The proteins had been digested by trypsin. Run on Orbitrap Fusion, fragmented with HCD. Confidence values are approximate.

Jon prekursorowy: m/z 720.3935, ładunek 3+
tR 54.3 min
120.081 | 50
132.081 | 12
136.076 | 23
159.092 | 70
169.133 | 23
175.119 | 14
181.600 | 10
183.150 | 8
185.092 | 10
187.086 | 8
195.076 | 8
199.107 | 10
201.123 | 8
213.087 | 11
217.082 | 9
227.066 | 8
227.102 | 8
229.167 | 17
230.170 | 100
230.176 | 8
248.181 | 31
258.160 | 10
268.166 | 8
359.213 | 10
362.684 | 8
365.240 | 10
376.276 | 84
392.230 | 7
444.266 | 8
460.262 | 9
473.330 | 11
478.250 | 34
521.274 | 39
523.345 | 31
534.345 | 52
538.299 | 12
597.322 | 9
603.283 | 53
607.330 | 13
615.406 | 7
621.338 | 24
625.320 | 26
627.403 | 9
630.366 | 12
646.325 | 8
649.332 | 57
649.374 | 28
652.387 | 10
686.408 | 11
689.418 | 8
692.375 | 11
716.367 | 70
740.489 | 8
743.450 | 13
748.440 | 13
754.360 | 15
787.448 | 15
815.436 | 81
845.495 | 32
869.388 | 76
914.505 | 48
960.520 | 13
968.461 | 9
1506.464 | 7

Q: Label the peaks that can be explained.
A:
ion	m/z
y_1	376.28
y_3	534.35
y_4	649.37
y_5	748.44
y_6	845.50
y_7	960.52
b_1	359.21
b_3	603.28
b_4	716.37
b_5	815.44
b_6	914.51
a_2	460.26
immonium W	159.09
tag ion	230.17

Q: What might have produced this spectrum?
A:
- [TMT6plex]-EEDLVVWVDPVDGTK[TMT6plex] (99%)

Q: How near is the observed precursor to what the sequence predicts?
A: The theoretical m/z is 720.3927, which gives an error of +1.1 ppm.